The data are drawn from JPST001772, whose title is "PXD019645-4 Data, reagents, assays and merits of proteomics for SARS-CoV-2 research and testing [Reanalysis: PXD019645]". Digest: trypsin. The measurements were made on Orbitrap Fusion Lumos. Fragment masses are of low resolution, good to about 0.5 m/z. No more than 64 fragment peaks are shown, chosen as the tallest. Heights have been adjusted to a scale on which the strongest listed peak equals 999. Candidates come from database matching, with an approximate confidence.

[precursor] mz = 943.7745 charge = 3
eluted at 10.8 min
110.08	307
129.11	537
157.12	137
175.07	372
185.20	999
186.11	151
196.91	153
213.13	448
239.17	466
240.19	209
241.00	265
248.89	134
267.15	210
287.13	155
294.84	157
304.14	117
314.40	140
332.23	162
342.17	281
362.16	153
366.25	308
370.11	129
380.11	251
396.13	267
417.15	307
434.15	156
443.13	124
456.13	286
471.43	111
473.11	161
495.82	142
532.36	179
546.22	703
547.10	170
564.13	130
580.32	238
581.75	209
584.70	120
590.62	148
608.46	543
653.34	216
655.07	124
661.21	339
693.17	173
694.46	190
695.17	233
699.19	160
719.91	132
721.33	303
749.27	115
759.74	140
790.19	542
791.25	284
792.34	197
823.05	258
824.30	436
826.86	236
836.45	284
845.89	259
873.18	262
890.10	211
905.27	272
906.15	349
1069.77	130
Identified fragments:
mz,ion
175.07,y1
304.14,y2
417.15,y3
546.22,y4
661.21,y5
790.19,y6
905.27,y7
906.15,y22^3
213.13,b2
342.17,b3
721.33,b6
836.45,b7
287.13,y2-NH3
185.20,a2
110.08,imm. H
547.10,y4 isotope
791.25,y6 isotope
Call: LVEEHLDSEIQKLDQM[Oxidation]DEDELER, 0.99
Modified residues: oxidation on M16; Molecular formula: C117H189N31O48S; Theoretical neutral mass: 2828.3022 Da; Precursor error: -0.2 ppm; Bond coverage: 12 of 22; Neutral mass: 2828.302 Da